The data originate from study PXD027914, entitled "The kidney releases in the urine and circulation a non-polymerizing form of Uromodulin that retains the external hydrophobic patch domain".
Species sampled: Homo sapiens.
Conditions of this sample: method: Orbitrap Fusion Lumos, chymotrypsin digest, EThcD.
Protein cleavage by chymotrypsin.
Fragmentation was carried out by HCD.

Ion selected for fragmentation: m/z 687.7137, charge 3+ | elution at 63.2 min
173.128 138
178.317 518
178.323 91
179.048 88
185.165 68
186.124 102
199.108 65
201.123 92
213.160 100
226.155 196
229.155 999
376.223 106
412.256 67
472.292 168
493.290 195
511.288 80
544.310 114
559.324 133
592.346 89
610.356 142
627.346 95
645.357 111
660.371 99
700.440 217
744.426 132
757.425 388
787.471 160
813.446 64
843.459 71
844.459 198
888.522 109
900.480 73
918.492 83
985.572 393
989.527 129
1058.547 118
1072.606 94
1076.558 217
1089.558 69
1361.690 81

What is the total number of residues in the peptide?
21 amino acid residues.

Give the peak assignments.
229.16 = y2 | 376.22 = y3 | 700.44 = y6 | 787.47 = y7 | 888.52 = y8 | 985.57 = y9 | 493.29 = y9(2+) | 1072.61 = y10 | 186.12 = b2 | 544.31 = b6 | 645.36 = b7 | 744.43 = b8 | 918.49 = b10 | 989.53 = b11 | 1076.56 = b12 | 1361.69 = b15 | 843.46 = b18(2+) | 627.35 = b7-H2O | 813.45 = b9-H2O | 900.48 = b10-H2O | 1058.55 = b12-H2O | 173.13 = int(TV-CO) | 199.11 = int(PT) | 201.12 = int(TV) | 226.16 = int(PK) | 412.26 = int(SPKV) | 472.29 = int(PKVF) | 511.29 = int(PTSPK) | 610.36 = int(PTSPKV)

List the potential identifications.
GKGTTVTVSSASPTSPKVFPL
Assignment confidence: 0.99